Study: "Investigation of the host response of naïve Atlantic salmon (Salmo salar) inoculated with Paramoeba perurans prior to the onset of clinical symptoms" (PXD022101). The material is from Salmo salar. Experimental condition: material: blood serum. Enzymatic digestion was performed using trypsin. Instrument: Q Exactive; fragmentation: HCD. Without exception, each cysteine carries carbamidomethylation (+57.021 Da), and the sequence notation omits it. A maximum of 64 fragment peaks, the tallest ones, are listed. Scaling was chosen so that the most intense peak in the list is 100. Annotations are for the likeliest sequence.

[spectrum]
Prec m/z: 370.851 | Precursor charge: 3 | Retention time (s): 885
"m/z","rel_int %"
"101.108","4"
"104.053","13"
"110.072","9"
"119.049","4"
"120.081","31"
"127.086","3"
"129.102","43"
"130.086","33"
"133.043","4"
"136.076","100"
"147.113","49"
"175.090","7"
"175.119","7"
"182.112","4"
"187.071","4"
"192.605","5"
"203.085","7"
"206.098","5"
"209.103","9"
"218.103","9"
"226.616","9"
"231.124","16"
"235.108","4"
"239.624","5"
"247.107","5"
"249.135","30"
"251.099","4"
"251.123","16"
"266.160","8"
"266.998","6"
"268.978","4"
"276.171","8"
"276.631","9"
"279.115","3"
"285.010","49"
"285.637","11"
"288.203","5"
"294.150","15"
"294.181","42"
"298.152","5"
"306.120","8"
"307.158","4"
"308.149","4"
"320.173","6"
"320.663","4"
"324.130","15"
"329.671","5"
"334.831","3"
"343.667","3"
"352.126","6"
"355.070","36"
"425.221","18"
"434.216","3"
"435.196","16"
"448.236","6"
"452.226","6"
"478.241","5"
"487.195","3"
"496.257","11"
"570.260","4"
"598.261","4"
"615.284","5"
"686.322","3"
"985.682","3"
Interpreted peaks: 147.113 (y1 +K); 294.181 (y2 +F); 425.221 (y3 +M); 496.257 (y4 +A); 266.160 (b2 +KH); 452.226 (b4 +AD); 226.616 (b4^2); 615.284 (b5 +Y); 308.149 (b5^2); 686.322 (b6 +A); 343.667 (b6^2); 129.102 (y1-18); 130.086 (y1-17); 276.171 (y2-18); 249.135 (b2-17); 320.173 (b3-17); 434.216 (b4-18); 435.196 (b4-17); 218.103 (b4-17^2); 598.261 (b5-17); 101.108 (a1); 175.090 (AM-28 internal); 187.071 (AD internal); 203.085 (AM internal); 209.103 (HA internal); 235.108 (YA internal); 251.123 (MF-28 internal); 279.115 (MF internal); 324.130 (HAD internal); 487.195 (HADY internal); 104.053 (imm(M)); 110.072 (imm(H)); 120.081 (imm(F)); 136.076 (imm(Y))
Interpretation: KHADYAMFK
How sure: 0.99
Chemical formula: C51H75N13O13S
Calculated mass: 1109.5328 Da
Backbone bonds with an ion: 6 of 8
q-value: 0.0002
Species: Salmo salar
Observed mass: 1109.531 Da
Residues whose order the peaks leave open: K1-H2, A3-D4